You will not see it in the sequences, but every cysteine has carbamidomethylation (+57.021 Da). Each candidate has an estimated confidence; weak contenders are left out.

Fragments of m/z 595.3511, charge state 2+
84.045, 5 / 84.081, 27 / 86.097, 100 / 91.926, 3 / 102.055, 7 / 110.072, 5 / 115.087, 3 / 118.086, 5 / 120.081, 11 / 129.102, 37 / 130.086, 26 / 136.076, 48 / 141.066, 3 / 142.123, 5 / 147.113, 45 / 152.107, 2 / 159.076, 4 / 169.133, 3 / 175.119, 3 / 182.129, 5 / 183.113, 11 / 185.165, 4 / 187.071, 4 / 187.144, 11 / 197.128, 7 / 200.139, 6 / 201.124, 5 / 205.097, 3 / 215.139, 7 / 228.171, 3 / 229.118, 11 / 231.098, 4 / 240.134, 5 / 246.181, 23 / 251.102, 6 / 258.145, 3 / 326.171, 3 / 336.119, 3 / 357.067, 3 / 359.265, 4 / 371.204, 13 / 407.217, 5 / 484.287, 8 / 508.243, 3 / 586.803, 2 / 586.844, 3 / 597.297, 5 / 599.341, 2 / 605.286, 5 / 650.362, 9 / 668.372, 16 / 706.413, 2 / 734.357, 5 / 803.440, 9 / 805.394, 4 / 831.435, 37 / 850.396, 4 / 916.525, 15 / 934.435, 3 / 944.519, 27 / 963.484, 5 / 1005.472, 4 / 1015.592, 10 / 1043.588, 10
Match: RVDIPSYLVK [0.99]
PTMs: none
Molecular formula: C55H92N14O15
Calculated monoisotopic mass: 1188.6867 Da
Share of listed intensity explained: 73%
Cleavages seen: 6 of 9
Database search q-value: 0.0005
Observed mass: 1188.688 Da
Assigned peaks:
- 147.113: y(1)
- 246.181: y(2)
- 359.265: y(3)
- 706.413: y(6)
- 371.204: b(3)
- 484.287: b(4)
- 668.372: b(6)
- 831.435: b(7)
- 944.519: b(8)
- 1043.588: b(9)
- 129.102: y(1)-H2O
- 130.086: y(1)-NH3
- 228.171: y(2)-H2O
- 650.362: b(6)-H2O
- 407.217: b(7)-H2O²⁺
- 803.440: a(7)
- 916.525: a(8)
- 1015.592: a(9)
- 201.124: DI-CO internal
- 229.118: DI internal
- 251.102: SY internal
- 326.171: DIP internal
- 84.081: imm(K-NH3)
- 86.097: imm(L/I)
- 136.076: imm(Y)

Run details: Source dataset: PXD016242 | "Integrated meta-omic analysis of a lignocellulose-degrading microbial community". The sample: organism: SEM1b microbial consortium (Ruminiclostridium thermocellum, Coprothermobacter proteolyticus, Methanothermobacter thermautotrophicus and others); material: cells from culture; medium: spruce cellulose medium; time: 13 h. Digestion: trypsin. Measured on Q Exactive (HCD).